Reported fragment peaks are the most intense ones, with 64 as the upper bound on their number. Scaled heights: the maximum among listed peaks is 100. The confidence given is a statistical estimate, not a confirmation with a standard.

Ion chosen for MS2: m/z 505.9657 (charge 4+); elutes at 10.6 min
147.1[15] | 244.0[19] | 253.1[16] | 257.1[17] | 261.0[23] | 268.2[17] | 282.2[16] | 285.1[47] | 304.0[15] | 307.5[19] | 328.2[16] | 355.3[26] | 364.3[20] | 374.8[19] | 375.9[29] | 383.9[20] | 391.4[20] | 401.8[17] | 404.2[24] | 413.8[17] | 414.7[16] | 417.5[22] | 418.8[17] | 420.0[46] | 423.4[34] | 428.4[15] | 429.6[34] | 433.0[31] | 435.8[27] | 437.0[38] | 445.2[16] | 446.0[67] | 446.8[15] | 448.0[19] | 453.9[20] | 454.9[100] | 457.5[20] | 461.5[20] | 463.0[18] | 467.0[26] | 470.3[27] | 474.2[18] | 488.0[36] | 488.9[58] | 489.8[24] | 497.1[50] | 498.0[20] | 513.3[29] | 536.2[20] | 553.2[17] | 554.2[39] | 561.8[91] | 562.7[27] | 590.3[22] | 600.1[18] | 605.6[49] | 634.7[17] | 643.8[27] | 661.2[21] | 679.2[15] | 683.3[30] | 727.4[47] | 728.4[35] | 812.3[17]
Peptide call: SDHDVEESPC(+57.02)HHQTTNK
Est. probability: 0.99
Other candidates: none found
Chemical formula: C80H121N27O33S; Theoretical neutral mass: 2019.8341 Da; Error: -0.2 ppm; Matched intensity: 19%; Bond coverage: 7 of 16; Neutral mass: 2019.834 Da; Residues whose order the peaks leave open: S1-V5, C10-T15
Matched peaks: [(561.8, "y9 2+"), (605.6, "y10 2+"), (554.2, "b5"), (683.3, "b6"), (513.3, "y8 2+"), (261.0, "y2"), (536.2, "b5-H2O"), (812.3, "b7"), (445.2, "y4-H2O"), (147.1, "y1")]

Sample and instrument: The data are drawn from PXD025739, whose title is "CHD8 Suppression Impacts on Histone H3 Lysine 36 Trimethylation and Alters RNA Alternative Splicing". The origin of the sample is Homo sapiens. The sample: strain: iPSC-derived neural progenitor line GM8330-8; material: nuclear fraction; treatment: CHD8 immunoprecipitation (antibody NB100-60417, N-terminal); extract: co-immunoprecipitate, in-gel trypsin digest. enzyme=trypsin. Instrument: Orbitrap Fusion, HCD. Expect fragment mass errors of up to 0.5 m/z.